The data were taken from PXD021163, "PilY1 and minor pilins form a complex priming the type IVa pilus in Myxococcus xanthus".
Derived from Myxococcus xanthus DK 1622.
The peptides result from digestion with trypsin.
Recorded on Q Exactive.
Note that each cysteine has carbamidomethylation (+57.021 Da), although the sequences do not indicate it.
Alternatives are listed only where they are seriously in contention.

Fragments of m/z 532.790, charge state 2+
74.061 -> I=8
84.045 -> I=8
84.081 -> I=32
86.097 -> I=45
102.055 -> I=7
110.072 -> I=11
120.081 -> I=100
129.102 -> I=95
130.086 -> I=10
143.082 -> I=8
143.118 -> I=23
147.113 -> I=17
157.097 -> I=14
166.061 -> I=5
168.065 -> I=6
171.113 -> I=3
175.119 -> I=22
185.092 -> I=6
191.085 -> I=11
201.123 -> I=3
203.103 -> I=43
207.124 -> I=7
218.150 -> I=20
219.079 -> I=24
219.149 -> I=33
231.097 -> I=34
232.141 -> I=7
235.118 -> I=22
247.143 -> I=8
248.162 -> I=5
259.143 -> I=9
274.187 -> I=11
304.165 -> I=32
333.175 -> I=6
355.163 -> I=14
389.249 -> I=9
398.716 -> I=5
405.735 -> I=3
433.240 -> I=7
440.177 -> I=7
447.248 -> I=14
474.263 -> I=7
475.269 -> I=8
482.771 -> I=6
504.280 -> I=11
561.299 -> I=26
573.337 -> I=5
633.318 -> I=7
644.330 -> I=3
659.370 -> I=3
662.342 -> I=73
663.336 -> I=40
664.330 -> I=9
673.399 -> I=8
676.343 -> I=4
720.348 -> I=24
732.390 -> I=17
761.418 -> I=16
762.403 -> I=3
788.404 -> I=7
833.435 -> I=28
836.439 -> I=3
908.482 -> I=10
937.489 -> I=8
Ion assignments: 74.061 immonium T, 84.045 immonium Q-NH3, 84.081 immonium K-NH3, 120.081 immonium F, 129.102 a2, 130.086 y1-NH3, 147.113 y1, 157.097 b2, 248.162 y2, 304.165 b3, 433.240 y4, 504.280 b5, 561.299 b6, 644.330 y7-H2O, 662.342 y7, 761.418 y8, 908.482 y9
Proposed peptide: GVFVTGAGQTK (confident)
Formula: C47H77N13O15; Calculated monoisotopic mass: 1063.5662 Da; Matched intensity: 43%; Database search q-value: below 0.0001; From protein: Uncharacterized protein (MXAN_2365, Q1D9T8); Observed mass: 1063.565 Da